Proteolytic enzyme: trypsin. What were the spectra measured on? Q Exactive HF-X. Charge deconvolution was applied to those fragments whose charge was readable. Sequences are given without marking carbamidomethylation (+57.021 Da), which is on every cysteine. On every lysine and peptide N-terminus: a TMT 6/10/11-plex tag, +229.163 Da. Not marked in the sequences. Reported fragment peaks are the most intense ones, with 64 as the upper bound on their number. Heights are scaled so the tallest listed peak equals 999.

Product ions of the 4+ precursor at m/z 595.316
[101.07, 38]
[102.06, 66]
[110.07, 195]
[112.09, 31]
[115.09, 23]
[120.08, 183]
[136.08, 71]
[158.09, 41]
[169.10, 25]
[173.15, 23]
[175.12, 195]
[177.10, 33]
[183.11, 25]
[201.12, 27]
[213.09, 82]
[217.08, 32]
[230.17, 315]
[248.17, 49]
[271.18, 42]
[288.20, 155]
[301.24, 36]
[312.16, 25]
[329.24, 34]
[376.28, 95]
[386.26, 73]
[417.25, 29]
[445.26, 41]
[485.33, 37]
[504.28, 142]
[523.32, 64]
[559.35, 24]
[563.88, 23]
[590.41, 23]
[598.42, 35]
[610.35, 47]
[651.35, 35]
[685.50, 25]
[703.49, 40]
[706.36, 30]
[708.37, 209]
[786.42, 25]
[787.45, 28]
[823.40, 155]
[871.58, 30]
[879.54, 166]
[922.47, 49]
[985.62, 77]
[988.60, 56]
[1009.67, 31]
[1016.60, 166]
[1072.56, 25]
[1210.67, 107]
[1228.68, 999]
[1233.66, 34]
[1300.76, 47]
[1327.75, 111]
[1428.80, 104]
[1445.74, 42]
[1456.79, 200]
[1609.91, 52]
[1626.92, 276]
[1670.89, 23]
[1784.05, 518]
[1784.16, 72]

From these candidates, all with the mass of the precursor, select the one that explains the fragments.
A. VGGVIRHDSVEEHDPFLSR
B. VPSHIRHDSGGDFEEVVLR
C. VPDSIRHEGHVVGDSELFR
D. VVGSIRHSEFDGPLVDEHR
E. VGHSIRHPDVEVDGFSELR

It is E, VGHSIRHPDVEVDGFSELR.

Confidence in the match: 0.99
Marked peaks:
ion	m/z
imm. E	102.06
imm. H	110.07
imm. R-NH3	112.09
imm. F	120.08
y1-NH3+	158.09
y1+	175.12
SI-H2O internal	183.11
SI internal	201.12
PD internal	213.09
SE internal	217.08
intact tag	230.17
y2-NH3+	271.18
y2+	288.20
a1+	301.24
PDV internal	312.16
b1+	329.24
b2+	386.26
y3+	417.25
y4+	504.28
b3+	523.32
b4+	610.35
y5+	651.35
y6+	708.37
y7+	823.40
b6+	879.54
y8+	922.47
a7+	988.60
b7+	1016.60
b9-H2O+	1210.67
b9+	1228.68
b10+	1327.75
a11+	1428.80
b11+	1456.79
b13+	1670.89